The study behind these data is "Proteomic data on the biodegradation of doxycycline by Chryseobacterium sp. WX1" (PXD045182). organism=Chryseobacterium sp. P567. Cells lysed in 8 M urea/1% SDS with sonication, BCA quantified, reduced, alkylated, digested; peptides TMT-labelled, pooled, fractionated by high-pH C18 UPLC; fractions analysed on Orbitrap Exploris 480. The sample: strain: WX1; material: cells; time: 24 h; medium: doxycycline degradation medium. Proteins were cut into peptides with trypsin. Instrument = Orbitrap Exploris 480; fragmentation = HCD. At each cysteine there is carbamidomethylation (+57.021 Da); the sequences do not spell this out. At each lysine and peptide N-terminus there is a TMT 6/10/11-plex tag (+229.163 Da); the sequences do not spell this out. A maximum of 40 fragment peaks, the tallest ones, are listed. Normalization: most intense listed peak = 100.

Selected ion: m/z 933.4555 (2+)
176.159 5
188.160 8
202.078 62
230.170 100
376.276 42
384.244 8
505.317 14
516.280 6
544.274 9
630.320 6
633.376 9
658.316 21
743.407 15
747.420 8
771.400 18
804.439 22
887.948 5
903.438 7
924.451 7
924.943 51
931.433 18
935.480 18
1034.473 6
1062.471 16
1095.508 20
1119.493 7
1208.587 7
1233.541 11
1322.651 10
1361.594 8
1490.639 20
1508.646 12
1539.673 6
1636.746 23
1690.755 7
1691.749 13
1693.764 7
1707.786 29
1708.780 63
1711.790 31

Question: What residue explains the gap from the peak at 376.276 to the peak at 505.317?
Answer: The distance between the peaks is 129.041, which fits the residue mass of glutamate (E), 129.043.

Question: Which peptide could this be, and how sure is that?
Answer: {"PGCNLCMGNQEK": "firm"}

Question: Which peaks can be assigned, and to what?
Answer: 230.170 (whole tag) | 376.276 (y1) | 384.244 (b2) | 505.317 (y2) | 516.280 (a3) | 544.274 (b3) | 630.320 (a4) | 633.376 (y3) | 658.316 (b4) | 743.407 (a5) | 747.420 (y4) | 771.400 (b5) | 804.439 (y5) | 903.438 (a6) | 924.451 (p-18^2) | 924.943 (p-17^2) | 931.433 (b6) | 935.480 (y6) | 1034.473 (a7) | 1062.471 (b7) | 1095.508 (y7) | 1119.493 (b8) | 1208.587 (y8) | 1233.541 (b9) | 1361.594 (b10) | 1490.639 (b11)

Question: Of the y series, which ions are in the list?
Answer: y1, y2, y3, y4, y5, y6, y7 and y8.

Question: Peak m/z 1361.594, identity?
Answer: For m/z 1361.594, the assignment is b10: the first 10 residues (PGCNLCMGNQ), charge 1+.